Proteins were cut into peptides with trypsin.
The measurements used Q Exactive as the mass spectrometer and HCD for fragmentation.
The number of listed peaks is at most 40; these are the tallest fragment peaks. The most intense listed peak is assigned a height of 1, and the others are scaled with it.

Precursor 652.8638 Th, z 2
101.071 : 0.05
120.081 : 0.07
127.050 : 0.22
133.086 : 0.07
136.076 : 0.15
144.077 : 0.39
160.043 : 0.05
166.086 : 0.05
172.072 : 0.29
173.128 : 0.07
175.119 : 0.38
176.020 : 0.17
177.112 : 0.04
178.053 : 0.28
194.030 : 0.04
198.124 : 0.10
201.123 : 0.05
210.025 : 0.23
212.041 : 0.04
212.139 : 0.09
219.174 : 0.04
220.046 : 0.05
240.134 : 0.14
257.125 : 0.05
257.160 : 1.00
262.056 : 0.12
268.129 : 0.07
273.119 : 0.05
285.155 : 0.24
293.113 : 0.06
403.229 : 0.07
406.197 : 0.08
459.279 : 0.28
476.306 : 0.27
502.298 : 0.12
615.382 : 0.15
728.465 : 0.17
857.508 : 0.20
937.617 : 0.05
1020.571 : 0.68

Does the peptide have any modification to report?
The answer is yes: carbamidomethylation on the N-terminus.

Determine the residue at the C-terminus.
R (arginine).

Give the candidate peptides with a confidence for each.
(+57.02)-NIYELLVLDR (confidence 0.85); alternatively something else (confidence 0.15)

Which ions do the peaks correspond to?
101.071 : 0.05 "?"
120.081 : 0.07 "?"
127.050 : 0.22 "?"
133.086 : 0.07 "?"
136.076 : 0.15 "Imm-Y"
144.077 : 0.39 "a1"
160.043 : 0.05 "?"
166.086 : 0.05 "?"
172.072 : 0.29 "b1"
173.128 : 0.07 "?"
175.119 : 0.38 "y1"
176.020 : 0.17 "?"
177.112 : 0.04 "?"
178.053 : 0.28 "?"
194.030 : 0.04 "?"
198.124 : 0.10 "?"
201.123 : 0.05 "?"
210.025 : 0.23 "?"
212.041 : 0.04 "?"
212.139 : 0.09 "?"
219.174 : 0.04 "?"
220.046 : 0.05 "?"
240.134 : 0.14 "?"
257.125 : 0.05 "?"
257.160 : 1.00 "a2"
262.056 : 0.12 "?"
268.129 : 0.07 "b2-17"
273.119 : 0.05 "y2-17"
285.155 : 0.24 "b2"
293.113 : 0.06 "int YE"
403.229 : 0.07 "y3"
406.197 : 0.08 "int IYE"
459.279 : 0.28 "?"
476.306 : 0.27 "?"
502.298 : 0.12 "y4"
615.382 : 0.15 "y5"
728.465 : 0.17 "y6"
857.508 : 0.20 "y7"
937.617 : 0.05 "?"
1020.571 : 0.68 "y8"